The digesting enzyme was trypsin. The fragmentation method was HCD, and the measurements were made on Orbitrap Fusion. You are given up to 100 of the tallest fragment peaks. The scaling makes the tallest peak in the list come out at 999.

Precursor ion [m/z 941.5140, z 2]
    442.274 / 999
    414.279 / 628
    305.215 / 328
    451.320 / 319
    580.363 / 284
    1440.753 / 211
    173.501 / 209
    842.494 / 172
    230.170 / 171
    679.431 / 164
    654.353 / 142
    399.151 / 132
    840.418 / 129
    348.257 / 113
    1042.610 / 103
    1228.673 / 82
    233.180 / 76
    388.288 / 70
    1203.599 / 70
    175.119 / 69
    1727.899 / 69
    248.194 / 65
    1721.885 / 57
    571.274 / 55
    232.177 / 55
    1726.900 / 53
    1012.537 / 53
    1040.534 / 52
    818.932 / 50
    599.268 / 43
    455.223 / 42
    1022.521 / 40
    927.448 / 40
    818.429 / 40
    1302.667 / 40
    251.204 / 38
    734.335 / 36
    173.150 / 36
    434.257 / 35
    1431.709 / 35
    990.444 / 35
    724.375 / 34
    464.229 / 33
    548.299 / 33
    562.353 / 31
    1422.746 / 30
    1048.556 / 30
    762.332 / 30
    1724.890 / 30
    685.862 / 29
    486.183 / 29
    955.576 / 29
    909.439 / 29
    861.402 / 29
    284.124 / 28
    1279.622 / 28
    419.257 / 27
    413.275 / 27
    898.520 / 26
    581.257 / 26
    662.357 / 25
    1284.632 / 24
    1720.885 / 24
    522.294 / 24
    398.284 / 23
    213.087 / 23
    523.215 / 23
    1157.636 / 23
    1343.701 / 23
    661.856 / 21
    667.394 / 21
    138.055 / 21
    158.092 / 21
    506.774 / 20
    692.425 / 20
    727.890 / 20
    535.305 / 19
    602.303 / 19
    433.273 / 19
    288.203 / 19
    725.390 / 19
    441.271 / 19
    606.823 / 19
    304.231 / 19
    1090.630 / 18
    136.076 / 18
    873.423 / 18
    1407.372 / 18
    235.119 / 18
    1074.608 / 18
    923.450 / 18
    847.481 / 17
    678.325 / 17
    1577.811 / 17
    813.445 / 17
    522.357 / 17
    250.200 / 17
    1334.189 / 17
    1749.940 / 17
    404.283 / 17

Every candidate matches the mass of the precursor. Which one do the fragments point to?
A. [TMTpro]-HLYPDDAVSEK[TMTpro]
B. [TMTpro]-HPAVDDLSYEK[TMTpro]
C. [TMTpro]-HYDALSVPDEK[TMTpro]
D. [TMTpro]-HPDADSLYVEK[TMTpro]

Answer: D

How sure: near certain, 99%
Annotated peaks:
m/z 442.274: b1
m/z 414.279: a1
m/z 305.215: intact tag
m/z 451.320: y1
m/z 580.363: y2
m/z 1440.753: y10
m/z 842.494: y4
m/z 679.431: y3
m/z 654.353: b3
m/z 399.151: int(PDAD)
m/z 840.418: b5
m/z 1042.610: y6
m/z 1228.673: y8
m/z 1203.599: b8
m/z 1012.537: a7
m/z 1040.534: b7
m/z 599.268: int(PDADSL)
m/z 455.223: b6-H2O 2+
m/z 1022.521: b7-H2O
m/z 927.448: b6
m/z 1302.667: b9
m/z 1431.709: b10
m/z 464.229: b6 2+
m/z 562.353: y2-H2O
m/z 1422.746: y10-H2O
m/z 486.183: int(PDADS)
m/z 955.576: y5
m/z 909.439: b6-H2O
m/z 284.124: int(PDA)
m/z 213.087: int(PD)
m/z 1157.636: y7
m/z 1343.701: y9
m/z 602.303: b8 2+
m/z 725.390: b4
m/z 136.076: imm. Y